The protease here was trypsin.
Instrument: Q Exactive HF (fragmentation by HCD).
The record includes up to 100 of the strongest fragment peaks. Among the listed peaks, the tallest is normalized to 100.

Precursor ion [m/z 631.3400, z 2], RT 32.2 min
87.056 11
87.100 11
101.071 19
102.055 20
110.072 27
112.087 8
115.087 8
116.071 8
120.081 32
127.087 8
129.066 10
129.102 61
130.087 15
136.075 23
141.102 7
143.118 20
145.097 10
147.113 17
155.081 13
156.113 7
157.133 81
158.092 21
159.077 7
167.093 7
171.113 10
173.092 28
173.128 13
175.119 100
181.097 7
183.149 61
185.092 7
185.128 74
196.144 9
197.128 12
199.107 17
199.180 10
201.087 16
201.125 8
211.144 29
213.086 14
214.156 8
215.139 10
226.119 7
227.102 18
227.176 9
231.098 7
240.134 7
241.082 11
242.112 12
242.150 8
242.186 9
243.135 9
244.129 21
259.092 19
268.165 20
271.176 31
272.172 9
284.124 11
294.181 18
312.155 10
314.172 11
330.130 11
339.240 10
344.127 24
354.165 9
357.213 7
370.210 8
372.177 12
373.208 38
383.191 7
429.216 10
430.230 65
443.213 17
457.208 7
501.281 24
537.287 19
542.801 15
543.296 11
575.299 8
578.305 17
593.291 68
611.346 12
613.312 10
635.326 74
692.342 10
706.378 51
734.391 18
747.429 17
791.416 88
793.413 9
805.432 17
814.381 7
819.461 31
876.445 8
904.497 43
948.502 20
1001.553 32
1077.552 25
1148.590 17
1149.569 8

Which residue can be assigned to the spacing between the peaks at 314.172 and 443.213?
The residue matching the gap of 129.041 is glutamate (E), residue mass 129.043.

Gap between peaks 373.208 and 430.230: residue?
The gap amounts to 57.022; the matching residue is glycine (G) at residue mass 57.021.

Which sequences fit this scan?
#1 LAEEIIYGPEK, 99%

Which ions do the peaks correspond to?
157.133 [a(2)], 185.128 [b(2)], 593.291 [y(5)], 430.230 [y(4)], 129.102 [y(1)-H2O], 706.378 [y(6)], 373.208 [y(3)], 819.461 [y(7)], 1077.552 [y(9)], 136.075 [Imm-Y], 102.055 [Imm-E], 948.502 [y(8)], 443.213 [b(4)], 147.113 [y(1)], 1148.590 [y(10)], 130.087 [y(1)-NH3], 372.177 [int(EEI)], 314.172 [b(3)], 330.130 [int(AEE)], 284.124 [int(GPE)], 354.165 [int(EEI-H2O)]

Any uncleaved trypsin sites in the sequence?
Missed sites: 0.

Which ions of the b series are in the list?
b2, b3 and b4.